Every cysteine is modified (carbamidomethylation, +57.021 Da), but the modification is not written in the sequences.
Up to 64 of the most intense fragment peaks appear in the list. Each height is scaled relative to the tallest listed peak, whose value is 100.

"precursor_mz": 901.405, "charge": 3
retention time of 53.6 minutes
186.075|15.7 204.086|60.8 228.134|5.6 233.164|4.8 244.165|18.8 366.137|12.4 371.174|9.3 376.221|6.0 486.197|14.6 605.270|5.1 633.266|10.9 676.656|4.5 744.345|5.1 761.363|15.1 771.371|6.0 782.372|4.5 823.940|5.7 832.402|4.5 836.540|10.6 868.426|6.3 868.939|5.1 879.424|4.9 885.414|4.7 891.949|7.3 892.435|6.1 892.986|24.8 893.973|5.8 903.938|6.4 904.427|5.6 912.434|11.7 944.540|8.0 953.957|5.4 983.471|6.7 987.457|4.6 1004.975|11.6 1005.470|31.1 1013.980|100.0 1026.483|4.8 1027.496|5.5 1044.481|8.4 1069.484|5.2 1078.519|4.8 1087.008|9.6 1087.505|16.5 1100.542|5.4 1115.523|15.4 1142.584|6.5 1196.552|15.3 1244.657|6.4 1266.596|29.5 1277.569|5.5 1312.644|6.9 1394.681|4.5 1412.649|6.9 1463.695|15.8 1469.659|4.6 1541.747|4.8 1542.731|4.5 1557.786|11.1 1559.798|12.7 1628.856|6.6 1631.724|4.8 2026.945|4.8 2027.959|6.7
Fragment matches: 371.174: b3 +CPL, 486.197: b4 +D, 633.266: b5 +F, 761.363: b6 +K, 1044.481: b9 +PAD, 1115.523: b10 +A, 744.345: b6-NH3, 912.434: b8-NH3, 1026.483: b9-H2O, 1631.724: b15-H2O, 605.270: a5, 186.075: ox HexNAc-H2O, 204.086: ox HexNAc, 366.137: ox HexHexNAc, 1013.980: Y1 2+, 1087.008: Y1+Fuc 2+, 1196.552: Y3 2+, 1277.569: Y4 2+, 2026.945: Y1, 1087.505: Y1+Fuc 2+ 13C, 2027.959: Y1 13C
First choice: CPLDFKPADAN[+876.3223]FTATR as its M+2 isotope
Posterior probability: 0.90
Mods: an N-glycan of composition HexNAc2Hex2Fuc1 on N11 | Matched intensity: 50% | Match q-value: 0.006 | Protein's organism: Nasonia vitripennis | Precursor neutral mass: 2701.193 Da (M+2 peak) | Stretches of unproven order: C1-L3, P7-D9, N11-R16

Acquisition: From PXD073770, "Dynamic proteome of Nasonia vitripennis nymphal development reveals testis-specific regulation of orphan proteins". Source species: Nasonia vitripennis. Digestion protease: trypsin. Acquired on Q Exactive HF.